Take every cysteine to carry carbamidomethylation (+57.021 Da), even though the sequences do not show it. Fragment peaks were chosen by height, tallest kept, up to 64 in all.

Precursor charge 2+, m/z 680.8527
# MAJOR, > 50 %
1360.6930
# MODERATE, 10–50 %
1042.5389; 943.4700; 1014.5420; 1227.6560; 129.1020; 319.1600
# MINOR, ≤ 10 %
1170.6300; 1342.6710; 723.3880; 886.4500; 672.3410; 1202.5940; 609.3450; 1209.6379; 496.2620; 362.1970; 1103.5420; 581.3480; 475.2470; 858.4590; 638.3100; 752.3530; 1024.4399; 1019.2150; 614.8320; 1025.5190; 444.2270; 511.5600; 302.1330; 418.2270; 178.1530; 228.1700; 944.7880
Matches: {"TRTHINYGVKGD": "99%"}
Chemical formula: C58H93N19O19 | Precursor mass error: +1.0 ppm | Bonds covered: 9 of 11 | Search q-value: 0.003 | From protein: Trifunctional enzyme subunit alpha, mitochondrial (HADHA, P40939) | Order not shown by the fragments: T1-R2, T3-H4
Explained peaks:
228.1700 → int(VK)
302.1330 → y3-NH3
319.1600 → y3
362.1970 → b6++
418.2270 → y4
475.2470 → y5
496.2620 → b4
581.3480 → a5
609.3450 → b5
638.3100 → y6
672.3410 → precursor-NH3++
723.3880 → b6
752.3530 → y7
858.4590 → a7
886.4500 → b7
943.4700 → b8
1014.5420 → a9
1025.5190 → b9-NH3
1042.5389 → b9
1103.5420 → y10
1170.6300 → b10
1209.6379 → b11-H2O
1227.6560 → b11
1360.6930 → precursor

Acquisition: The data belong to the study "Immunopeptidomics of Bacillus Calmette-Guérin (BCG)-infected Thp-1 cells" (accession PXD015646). Sample details: organism: Homo sapiens infected with Mycobacterium bovis BCG; strain: THP-1; material: macrophage-like cells (PMA-differentiated); treatment: infection with BCG-GFP; extract: HLA class I-bound peptides (W6/32 immunoprecipitation); fraction: pooled odd HPLC fractions. The spectra come from peptides that were not subjected to protease digestion. Mass spectrometer used: Orbitrap Fusion Lumos.